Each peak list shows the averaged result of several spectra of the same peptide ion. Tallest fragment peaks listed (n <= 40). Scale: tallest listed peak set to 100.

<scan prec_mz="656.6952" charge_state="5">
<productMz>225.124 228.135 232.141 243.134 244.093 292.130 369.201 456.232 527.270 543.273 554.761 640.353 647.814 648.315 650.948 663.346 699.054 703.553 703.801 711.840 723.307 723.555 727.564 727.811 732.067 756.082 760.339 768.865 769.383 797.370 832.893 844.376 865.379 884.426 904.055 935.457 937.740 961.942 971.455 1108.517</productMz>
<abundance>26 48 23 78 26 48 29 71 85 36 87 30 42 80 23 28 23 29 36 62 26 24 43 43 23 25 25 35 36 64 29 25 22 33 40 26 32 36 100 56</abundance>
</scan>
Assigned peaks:
b2-H2O: 225.124
internal LN: 228.135
y2: 232.141
b2: 243.134
y3: 369.201
y4: 456.232
y5: 527.270
y10++: 554.761
y6: 640.353
y14++: 711.840
y15++: 768.865
y16++: 797.370
y17++: 832.893
y25+++: 865.379
y8: 884.426
y20++: 961.942
y9: 971.455
y10: 1108.517
Call: EILNTDSM[Oxidation]HYHGSNAGNGGTVHSDEIASHGR (prob. 0.99)
Mods: oxidation on M8
Matched intensity: 55%
Cleavages seen: 15 of 30
Protein's organism: Escherichia coli
Order taken from the database: E1-I2, L3-D6, S7-H11, G12-N14, G18-V21, D24-E25, G30-R31

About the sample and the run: Origin (species): Escherichia coli. The peptide ions were fragmented by HCD.